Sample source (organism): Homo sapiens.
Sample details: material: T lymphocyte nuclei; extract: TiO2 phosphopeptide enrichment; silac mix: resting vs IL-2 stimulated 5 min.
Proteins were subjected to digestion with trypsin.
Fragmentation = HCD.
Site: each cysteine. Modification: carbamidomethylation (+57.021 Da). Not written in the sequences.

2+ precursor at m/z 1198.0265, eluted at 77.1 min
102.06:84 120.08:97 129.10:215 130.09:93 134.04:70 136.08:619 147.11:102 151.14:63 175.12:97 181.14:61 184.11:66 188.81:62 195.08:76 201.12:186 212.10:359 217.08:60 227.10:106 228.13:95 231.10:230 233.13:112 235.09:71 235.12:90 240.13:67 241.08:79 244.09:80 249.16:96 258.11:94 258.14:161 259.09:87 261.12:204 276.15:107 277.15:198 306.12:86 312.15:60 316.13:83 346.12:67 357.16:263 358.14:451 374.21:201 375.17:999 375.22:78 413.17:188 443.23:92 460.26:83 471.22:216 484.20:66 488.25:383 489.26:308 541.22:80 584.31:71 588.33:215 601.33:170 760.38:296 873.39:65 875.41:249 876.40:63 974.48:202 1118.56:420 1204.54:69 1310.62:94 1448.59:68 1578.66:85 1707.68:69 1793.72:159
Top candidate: NPYLLSEEEDDDVDGDVNVEK selected as M+1 (prob. 90%)
Share of listed intensity explained: 75%; Protein: Ribosome quality control complex subunit NEMF (NEMF, O60524); Position in protein: 412-432; Measured neutral mass: 2394.038 Da (M+1 peak); Order not fixed by the main ion series: N1-P2, S6-E8, E9-D10, G15-D16
Explained peaks:
102.06 84 imm E
120.08 97 n/a
129.10 215 y1-H2O
130.09 93 y1-NH3
134.04 70 n/a
136.08 619 imm Y
147.11 102 y1
151.14 63 n/a
175.12 97 n/a
181.14 61 n/a
184.11 66 a2
188.81 62 n/a
195.08 76 b2-NH3
201.12 186 internal LS
212.10 359 b2
217.08 60 internal SE
227.10 106 n/a
228.13 95 n/a
231.10 230 internal EE-CO
233.13 112 internal PY-CO
235.09 71 n/a
235.12 90 n/a
240.13 67 n/a
241.08 79 internal EE-H2O
244.09 80 n/a
249.16 96 internal YL-CO
258.11 94 n/a
258.14 161 y2-H2O
259.09 87 internal EE
261.12 204 internal PY
276.15 107 y2
277.15 198 internal YL
306.12 86 n/a
312.15 60 n/a
316.13 83 n/a
346.12 67 internal SEE
357.16 263 b3-H2O
358.14 451 b3-NH3
374.21 201 internal PYL
375.17 999 b3
375.22 78 y3
413.17 188 n/a
443.23 92 n/a
460.26 83 a4
471.22 216 b4-NH3
484.20 66 n/a
488.25 383 b4
489.26 308 y4
541.22 80 n/a
584.31 71 b5-NH3
588.33 215 y5
601.33 170 b5
760.38 296 y7
873.39 65 n/a
875.41 249 y8
876.40 63 n/a
974.48 202 y9
1118.56 420 n/a
1204.54 69 y11
1310.62 94 n/a
1448.59 68 y13
1578.66 85 n/a
1707.68 69 n/a
1793.72 159 y16